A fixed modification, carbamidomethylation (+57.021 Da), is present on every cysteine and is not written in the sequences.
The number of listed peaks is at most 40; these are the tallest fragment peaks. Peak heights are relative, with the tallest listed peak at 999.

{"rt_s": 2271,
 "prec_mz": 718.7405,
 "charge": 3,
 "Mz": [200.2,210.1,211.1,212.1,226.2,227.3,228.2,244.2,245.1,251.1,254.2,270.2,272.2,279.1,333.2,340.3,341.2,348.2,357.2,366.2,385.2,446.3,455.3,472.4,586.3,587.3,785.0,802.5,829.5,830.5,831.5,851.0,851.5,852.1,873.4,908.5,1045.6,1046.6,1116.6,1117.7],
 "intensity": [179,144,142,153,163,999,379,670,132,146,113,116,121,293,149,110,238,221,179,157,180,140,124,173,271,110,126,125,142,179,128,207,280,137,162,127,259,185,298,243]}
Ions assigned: b2 at 227.3, y2 at 244.2, y10 at 1116.6, y5 at 586.3, y9 at 1045.6, y10 isotope at 1117.7, y16 2+ at 851.0, y9 isotope at 1046.6, y7 at 830.5, y3 at 357.2, y2-H2O at 226.2, y17 2+ or b9-NH3 at 908.5, b15 2+ at 785.0, y15 2+ at 802.5, b3 at 340.3, y5 isotope at 587.3
Potential peptides: {"IIINPSSSLLASQDETKLPK": "very strong, 99%"}
Modified residues: none
Elemental formula: C95H164N24O32
Monoisotopic mass: 2153.1943 Da
Mass error: +2.5 ppm
Explained intensity: 51%
Backbone bonds with an ion: 10 of 19
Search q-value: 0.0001
Residues the ladder does not order: S6-L10, S12-Q13, D14-E15, T16-K17, P19-K20

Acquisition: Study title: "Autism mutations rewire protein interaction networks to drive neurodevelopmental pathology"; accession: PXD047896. Sample: Homo sapiens. Recorded for this sample: method: Orbitrap Fusion Lumos, label-free. Proteins were proteolysed with trypsin. The data were collected using HCD fragmentation. Expect fragment mass errors of up to 0.5 m/z.